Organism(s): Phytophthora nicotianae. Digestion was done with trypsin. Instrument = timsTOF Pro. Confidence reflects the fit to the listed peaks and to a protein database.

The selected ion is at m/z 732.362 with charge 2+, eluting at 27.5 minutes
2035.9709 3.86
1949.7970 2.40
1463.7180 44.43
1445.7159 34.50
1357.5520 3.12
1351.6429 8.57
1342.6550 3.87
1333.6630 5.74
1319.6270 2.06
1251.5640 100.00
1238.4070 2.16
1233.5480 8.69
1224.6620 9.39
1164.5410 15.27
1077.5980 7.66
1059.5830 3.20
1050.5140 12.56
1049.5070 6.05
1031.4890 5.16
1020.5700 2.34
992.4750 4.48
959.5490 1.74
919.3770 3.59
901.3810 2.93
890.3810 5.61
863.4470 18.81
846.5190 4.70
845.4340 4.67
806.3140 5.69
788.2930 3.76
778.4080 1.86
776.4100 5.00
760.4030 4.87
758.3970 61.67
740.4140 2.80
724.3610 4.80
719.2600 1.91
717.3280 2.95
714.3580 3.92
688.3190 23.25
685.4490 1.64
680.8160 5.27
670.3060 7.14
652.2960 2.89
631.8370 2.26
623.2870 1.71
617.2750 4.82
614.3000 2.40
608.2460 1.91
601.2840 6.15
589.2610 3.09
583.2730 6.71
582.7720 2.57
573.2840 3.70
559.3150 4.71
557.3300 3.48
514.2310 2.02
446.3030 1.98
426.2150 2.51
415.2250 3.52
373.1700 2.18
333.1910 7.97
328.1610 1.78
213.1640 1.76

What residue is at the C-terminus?
That is lysine (K).

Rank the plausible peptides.
1. LVSDGESW[+15.9949]QLWK, 0.85

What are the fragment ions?
y10 = 1251.5640, prec = 1463.7180, b7 = 688.3190, y6 = 863.4470, y9 = 1164.5410, y10-H2O = 1233.5480, y2 = 333.1910, b7-H2O = 670.3060, b6-H2O = 583.2730, b6 = 601.2840, y8 = 1049.5070, b8 = 890.3810, y8-H2O = 1031.4890, y5 = 776.4100, y10-H2O++ = 617.2750, y6-H2O = 845.4340, y7 = 992.4750, b4 = 415.2250, y9++ = 582.7720, b2 = 213.1640

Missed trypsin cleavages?
No missed sites.

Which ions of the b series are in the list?
b2, b4, b6, b7 and b8.